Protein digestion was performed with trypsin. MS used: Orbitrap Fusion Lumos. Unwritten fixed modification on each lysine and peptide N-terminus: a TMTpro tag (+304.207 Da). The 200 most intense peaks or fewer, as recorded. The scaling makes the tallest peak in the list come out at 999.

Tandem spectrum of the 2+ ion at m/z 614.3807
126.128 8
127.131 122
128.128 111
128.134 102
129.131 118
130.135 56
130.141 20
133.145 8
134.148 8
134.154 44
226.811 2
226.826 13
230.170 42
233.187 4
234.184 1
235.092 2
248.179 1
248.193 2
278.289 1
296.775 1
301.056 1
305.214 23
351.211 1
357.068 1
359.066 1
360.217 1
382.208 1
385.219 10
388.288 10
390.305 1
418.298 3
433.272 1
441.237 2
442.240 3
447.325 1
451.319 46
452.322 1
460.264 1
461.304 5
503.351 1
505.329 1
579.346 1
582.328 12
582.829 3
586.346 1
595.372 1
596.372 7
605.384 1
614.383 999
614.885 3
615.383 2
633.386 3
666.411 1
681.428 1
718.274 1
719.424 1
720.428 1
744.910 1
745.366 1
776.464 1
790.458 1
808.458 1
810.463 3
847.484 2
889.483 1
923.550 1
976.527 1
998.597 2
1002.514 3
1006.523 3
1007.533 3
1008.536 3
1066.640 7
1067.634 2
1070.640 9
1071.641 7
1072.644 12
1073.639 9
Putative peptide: LSGASGK, probability 95%
Calculated monoisotopic mass: 1226.7480 Da
Backbone bonds with an ion: 5 of 6
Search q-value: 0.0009
Neutral mass: 1226.747 Da
Residues whose order the peaks leave open: S5-G6
Peak identities:
y1: 451.319
y3: 595.372
y4: 666.411
y6: 810.463
b1: 418.298
b2: 505.329
b4: 633.386
a1: 390.305
precursor++: 614.383
tag ion: 305.214
reporter: 126.128
reporter: 127.131
reporter: 128.128
reporter: 128.134
reporter: 129.131
reporter: 130.135
reporter: 130.141
reporter: 133.145
reporter: 134.148
reporter: 134.154
y1 iso1: 452.322
precursor++ iso1: 614.885
precursor++ iso2: 615.383